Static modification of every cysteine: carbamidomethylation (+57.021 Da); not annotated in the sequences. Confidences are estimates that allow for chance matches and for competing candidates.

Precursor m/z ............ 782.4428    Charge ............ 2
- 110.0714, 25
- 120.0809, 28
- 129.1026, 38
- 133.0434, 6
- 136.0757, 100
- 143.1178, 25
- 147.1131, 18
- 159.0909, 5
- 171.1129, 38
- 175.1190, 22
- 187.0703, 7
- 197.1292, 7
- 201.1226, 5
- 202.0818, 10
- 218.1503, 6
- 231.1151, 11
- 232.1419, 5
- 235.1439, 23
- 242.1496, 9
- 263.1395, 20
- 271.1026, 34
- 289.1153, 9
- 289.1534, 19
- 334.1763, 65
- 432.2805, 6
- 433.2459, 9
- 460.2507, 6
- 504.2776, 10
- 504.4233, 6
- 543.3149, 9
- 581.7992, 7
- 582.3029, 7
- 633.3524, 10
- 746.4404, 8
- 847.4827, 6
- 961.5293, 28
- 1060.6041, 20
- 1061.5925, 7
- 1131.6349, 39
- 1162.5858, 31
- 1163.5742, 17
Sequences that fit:
1. AVYVAVNTLSNTLAK (confidence 0.99)
Matched intensity: 64%; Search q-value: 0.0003; Species: Dreissena polymorpha
Explained peaks: {"129.10": "y1-H2O", "136.08": "imm(Y)", "143.12": "a2", "147.11": "y1", "171.11": "b2", "201.12": "y2-NH3", "202.08": "internal-SN", "218.15": "y2", "235.14": "internal-VY-CO", "263.14": "internal-VY", "334.18": "b3", "432.28": "y4", "433.25": "b4", "504.28": "b5", "633.35": "y6", "746.44": "y7", "847.48": "y8", "961.53": "y9", "1060.60": "y10", "1131.63": "y11"}

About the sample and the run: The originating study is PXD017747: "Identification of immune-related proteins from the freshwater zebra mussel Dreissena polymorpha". Organism(s): Dreissena polymorpha. Proteolysis: trypsin. Which instrument? Q Exactive HF.